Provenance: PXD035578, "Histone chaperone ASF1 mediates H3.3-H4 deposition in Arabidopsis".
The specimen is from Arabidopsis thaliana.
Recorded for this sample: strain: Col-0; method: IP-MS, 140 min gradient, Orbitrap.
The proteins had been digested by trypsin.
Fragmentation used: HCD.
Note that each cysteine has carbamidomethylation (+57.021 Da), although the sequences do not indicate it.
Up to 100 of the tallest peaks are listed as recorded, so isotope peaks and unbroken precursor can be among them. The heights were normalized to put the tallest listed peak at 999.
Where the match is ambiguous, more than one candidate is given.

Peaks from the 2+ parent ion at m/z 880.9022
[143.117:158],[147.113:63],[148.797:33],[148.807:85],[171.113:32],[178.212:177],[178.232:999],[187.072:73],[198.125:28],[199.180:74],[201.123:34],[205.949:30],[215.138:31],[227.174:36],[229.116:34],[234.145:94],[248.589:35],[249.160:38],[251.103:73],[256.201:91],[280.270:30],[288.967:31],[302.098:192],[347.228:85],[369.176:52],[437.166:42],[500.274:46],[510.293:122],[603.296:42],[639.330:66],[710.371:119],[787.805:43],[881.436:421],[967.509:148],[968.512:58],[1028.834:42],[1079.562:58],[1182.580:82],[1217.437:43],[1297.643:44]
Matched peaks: 147.113 -> y_1 +K; 234.145 -> y_2 +S; 347.228 -> y_3 +L; 510.293 -> y_4 +Y; 639.330 -> y_5 +E; 710.371 -> y_6 +A; 967.509 -> y_9 +GSI; 187.072 -> b_2 +AD; 302.098 -> b_3 +D; 968.512 -> y_9 13C
Suggested sequence: ADDYNSQGSIAEYLSK - very high, 99%
Precursor mass error: -0.1 ppm | Share of listed intensity explained: 26% | Cleavages seen: 9 of 15 | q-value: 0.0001